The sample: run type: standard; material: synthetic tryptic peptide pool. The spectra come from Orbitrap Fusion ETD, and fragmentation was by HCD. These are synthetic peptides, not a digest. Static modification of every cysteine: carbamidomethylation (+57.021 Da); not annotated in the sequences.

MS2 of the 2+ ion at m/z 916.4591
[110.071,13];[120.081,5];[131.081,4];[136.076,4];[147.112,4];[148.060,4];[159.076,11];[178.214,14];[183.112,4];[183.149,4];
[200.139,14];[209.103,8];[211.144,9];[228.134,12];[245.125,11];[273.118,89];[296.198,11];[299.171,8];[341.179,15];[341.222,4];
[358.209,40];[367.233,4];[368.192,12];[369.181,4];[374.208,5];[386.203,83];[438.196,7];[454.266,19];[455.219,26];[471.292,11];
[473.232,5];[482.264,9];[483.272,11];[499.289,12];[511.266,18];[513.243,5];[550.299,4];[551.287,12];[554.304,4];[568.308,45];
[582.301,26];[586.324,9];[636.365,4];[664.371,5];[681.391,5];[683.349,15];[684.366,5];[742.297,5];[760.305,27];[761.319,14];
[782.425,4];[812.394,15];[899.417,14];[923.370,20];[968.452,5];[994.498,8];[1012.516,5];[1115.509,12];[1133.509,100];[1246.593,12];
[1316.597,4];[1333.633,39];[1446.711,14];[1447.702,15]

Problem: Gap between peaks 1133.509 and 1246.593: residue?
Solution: The spacing comes out at 113.084. That corresponds to leucine or isoleucine (L/I), residue mass 113.084.

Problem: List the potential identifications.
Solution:
1. SANLISIPIYHATESSE 99%

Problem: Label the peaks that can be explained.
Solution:
imm(H)	110.071
a2	131.081
imm(Y)	136.076
y1	148.060
b2	159.076
internal-IP-CO	183.149
internal-NL-CO	200.139
internal-HA	209.103
internal-IP	211.144
internal-NL	228.134
a3	245.125
b3	273.118
internal-ANL	299.171
internal-NLI	341.222
a4	358.209
b4-H2O	368.192
b4-NH3	369.181
internal-PIY	374.208
b4	386.203
a5	471.292
b5-NH3	482.264
b5	499.289
internal-PIYH	511.266
b6-H2O	568.308
internal-PIYHA	582.301
b6	586.324
b7-H2O	681.391
internal-PIYHAT	683.349
y7-H2O	742.297
y7	760.305
y7 isotope	761.319
y8	923.370
y10-H2O	1115.509
y10	1133.509
y11	1246.593
y12	1333.633
y13	1446.711
y13 isotope	1447.702

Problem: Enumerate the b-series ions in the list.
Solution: b2, b3, b4, b5 and b6.

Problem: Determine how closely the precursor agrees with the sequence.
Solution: Calculated m/z 916.4573 implies an error of +2.0 ppm.